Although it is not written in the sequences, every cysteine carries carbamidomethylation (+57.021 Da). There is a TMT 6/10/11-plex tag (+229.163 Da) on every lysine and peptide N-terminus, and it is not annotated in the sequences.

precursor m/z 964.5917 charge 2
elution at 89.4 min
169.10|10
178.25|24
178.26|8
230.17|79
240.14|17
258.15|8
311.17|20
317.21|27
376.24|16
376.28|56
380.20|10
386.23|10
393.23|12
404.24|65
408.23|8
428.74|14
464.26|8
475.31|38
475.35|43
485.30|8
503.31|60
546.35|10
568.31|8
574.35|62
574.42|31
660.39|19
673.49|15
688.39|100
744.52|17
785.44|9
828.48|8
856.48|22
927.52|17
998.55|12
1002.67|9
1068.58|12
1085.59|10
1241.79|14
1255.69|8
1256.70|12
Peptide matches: {"SSVANPAAASVAVVVK": "firm, 99%"}
Modifications: only the fixed ones | Calculated monoisotopic mass: 1927.1508 Da | Mass error: +9.4 ppm | Intensity explained: 86% | Bond coverage: 15 of 15 | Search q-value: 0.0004 | Protein: Putative cell wall binding repeat 2-containing protein (Dhaf_4483, B8FWI6) | Protein positions: 1004-1019 | Species: Desulfitobacterium hafniense | Observed mass: 1927.169 Da
Marked peaks: 169.10 -> int PA, 230.17 -> intact tag, 240.14 -> int PAA, 258.15 -> int SVA, 311.17 -> int PAAA, 317.21 -> b_1, 376.24 -> a_2, 376.28 -> y_1, 386.23 -> b_2-18, 404.24 -> b_2, 475.31 -> a_3, 475.35 -> y_2, 485.30 -> b_3-18, 503.31 -> b_3, 546.35 -> a_4, 574.35 -> b_4, 574.42 -> y_3, 660.39 -> a_5, 673.49 -> y_4, 688.39 -> b_5, 744.52 -> y_5, 785.44 -> b_6, 828.48 -> a_7, 856.48 -> b_7, 927.52 -> b_8, 998.55 -> b_9, 1085.59 -> b_10, 1255.69 -> b_12, 1256.70 -> b_12 isotope

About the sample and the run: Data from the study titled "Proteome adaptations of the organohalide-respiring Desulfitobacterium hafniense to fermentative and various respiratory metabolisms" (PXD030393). Taxon: Desulfitobacterium hafniense DCB-2. Sample details: strain: DCB-2; material: cells; extract: OFF-Gel peptide fraction; fraction: 12. The protease here was trypsin. The mass spectrometer used was Orbitrap Fusion Lumos, with HCD as the fragmentation method.